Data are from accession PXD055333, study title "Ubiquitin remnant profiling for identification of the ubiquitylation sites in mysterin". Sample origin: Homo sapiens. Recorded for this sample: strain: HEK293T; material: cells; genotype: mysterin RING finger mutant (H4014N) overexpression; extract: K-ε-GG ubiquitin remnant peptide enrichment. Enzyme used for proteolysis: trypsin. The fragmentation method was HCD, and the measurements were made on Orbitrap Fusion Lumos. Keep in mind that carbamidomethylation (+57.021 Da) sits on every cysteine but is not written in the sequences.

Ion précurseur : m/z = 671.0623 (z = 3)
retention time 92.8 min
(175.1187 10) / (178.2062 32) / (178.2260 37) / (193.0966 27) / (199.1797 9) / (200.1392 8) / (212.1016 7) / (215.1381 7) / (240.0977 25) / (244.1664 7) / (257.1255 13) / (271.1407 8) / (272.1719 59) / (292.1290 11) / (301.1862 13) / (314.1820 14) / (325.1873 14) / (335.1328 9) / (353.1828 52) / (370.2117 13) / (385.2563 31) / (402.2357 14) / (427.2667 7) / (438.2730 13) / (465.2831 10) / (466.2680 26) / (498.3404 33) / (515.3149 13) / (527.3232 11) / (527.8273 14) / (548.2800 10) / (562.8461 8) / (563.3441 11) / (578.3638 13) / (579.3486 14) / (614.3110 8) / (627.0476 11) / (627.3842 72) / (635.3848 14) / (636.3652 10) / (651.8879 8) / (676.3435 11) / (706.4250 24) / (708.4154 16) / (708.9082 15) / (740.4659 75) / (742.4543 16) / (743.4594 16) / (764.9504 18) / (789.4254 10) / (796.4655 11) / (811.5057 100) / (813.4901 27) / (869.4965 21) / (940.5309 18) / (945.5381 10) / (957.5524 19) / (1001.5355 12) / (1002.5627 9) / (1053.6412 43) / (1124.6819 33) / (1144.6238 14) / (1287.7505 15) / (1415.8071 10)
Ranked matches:
- QQLLIGAYAK[GG]ALEIIPR (confidence 0.99)
Mods: a diglycine remnant of ubiquitin on K10 | Calculated mass: 2010.1626 Da | Precursor error: +1.2 ppm | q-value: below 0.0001 | Organism: Homo sapiens | Order taken from the database: G6-A7
Fragment ions:
y(1)+ 175.1187
b(2)-NH3+ 240.0977
b(2)+ 257.1255
y(2)+ 272.1719
internal GAY 292.1290
internal AK[GG] 314.1820
b(3)-NH3+ 353.1828
b(3)+ 370.2117
y(3)+ 385.2563
internal K[GG]AL 427.2667
b(4)-H2O+ 465.2831
b(4)-NH3+ 466.2680
y(4)+ 498.3404
y(8)++ 527.3232
y(8)++ M+1 527.8273
internal AYAK[GG] 548.2800
y(9)++ 562.8461
y(9)++ M+1 563.3441
b(5)-H2O+ 578.3638
b(5)-NH3+ 579.3486
y(5)+ 627.3842
b(6)-H2O+ 635.3848
b(11)++ 636.3652
b(7)-H2O+ 706.4250
y(12)++ 708.4154
y(6)+ 740.4659
y(13)++ 764.9504
y(7)+ 811.5057
b(8)-H2O+ 869.4965
b(9)-H2O+ 940.5309
y(8)+ 1053.6412
y(9)+ 1124.6819
y(10)+ 1287.7505
y(12)+ 1415.8071